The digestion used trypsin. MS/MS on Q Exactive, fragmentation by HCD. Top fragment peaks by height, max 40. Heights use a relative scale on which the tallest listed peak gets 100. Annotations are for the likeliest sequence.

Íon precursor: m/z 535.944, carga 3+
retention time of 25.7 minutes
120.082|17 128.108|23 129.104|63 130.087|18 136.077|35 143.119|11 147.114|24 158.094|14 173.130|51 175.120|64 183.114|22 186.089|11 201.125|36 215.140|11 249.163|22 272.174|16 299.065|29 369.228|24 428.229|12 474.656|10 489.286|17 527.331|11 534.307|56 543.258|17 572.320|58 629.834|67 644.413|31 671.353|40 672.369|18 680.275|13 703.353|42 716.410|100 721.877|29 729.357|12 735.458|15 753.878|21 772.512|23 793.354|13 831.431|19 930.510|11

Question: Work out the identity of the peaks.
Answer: y1-NH3 (158.094), a2 (173.130), y1 (175.120), b2-H2O (183.114), b2 (201.125), internal-DGRV (428.229), y4 (489.286), y11^2 (572.320), y12^2 (629.834), y13-CH4SO^2 (671.353), y13^2 (703.353), y7 (716.410), y14-CH4SO^2 (721.877), y14^2 (753.878), y8 (831.431), y9 (930.510)

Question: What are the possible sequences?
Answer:
1. VTM[Oxidation]DGRVN[Deamidated]GGLNLSR: confident

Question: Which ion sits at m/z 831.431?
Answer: Peak at m/z 831.431, assigned y8: the last 8 residues (NGGLNLSR), charge 1+.